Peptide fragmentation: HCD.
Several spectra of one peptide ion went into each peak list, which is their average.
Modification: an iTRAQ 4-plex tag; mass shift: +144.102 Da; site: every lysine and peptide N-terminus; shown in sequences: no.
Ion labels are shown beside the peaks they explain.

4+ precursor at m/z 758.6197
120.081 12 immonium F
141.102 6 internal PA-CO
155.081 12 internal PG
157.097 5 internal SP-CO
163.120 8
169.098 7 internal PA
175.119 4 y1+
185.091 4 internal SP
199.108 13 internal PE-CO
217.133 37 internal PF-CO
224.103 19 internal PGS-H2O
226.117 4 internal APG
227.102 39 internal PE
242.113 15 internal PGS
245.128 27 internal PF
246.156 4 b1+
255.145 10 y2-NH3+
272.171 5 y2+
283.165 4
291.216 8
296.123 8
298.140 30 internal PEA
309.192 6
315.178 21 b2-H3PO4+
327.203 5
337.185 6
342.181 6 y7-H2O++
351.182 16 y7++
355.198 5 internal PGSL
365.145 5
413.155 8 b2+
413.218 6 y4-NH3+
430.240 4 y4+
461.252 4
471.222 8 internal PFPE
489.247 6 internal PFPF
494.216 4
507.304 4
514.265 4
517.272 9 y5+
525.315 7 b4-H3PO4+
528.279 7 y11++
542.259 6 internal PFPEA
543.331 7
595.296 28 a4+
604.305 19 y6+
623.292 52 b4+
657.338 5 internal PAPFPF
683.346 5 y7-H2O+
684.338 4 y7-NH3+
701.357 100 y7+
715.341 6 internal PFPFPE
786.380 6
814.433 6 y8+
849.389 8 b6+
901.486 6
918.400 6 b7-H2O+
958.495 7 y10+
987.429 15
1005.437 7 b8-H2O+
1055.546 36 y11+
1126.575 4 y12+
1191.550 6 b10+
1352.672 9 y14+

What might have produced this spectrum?
TS[Phospho]PIPESSPAPFPFPEAPGSLPSSSAPR - confident

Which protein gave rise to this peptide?
Rho GTPase-activating protein 31 (Arhgap31, A6X8Z5), residues 666 to 693.

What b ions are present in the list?
b1, b2, b4, b6 and b10.

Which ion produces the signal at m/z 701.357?
The annotation at m/z 701.357 is y7+, which stands for the last 7 residues (PSSSAPR), charge 1+.